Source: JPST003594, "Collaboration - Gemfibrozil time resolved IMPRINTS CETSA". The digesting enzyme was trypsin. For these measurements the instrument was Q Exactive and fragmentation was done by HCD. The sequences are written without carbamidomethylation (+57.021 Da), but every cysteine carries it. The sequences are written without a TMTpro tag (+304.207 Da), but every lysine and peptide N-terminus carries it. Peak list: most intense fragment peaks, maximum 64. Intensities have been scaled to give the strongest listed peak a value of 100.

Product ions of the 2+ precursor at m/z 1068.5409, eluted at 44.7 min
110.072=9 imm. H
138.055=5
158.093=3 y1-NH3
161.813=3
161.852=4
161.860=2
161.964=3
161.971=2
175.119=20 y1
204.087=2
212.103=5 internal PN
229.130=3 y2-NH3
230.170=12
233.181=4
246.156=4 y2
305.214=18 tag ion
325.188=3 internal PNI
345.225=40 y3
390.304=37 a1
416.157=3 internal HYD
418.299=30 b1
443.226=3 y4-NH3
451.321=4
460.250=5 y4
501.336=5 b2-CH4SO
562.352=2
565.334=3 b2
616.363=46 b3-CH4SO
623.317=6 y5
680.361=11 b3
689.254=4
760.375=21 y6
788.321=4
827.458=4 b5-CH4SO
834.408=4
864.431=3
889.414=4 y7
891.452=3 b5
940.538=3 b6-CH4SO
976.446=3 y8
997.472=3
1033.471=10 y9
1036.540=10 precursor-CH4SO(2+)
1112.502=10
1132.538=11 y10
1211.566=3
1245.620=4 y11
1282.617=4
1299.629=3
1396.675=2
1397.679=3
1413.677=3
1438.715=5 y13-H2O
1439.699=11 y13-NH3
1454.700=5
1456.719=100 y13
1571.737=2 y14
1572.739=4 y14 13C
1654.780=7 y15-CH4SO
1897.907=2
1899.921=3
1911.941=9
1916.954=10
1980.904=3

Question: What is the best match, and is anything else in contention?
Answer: IM[+15.9949]DPNIVGSEHYDVAR - near certain, 99%

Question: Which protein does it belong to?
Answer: ATP synthase F(1) complex subunit beta, mitochondrial (ATP5F1B, P06576), residues 407 to 422.

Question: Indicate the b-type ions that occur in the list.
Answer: b1, b2, b3 and b5.

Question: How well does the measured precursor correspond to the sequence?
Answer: The mass error is +1.4 ppm, as the calculated m/z is 1068.5394.

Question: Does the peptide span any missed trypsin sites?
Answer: None present.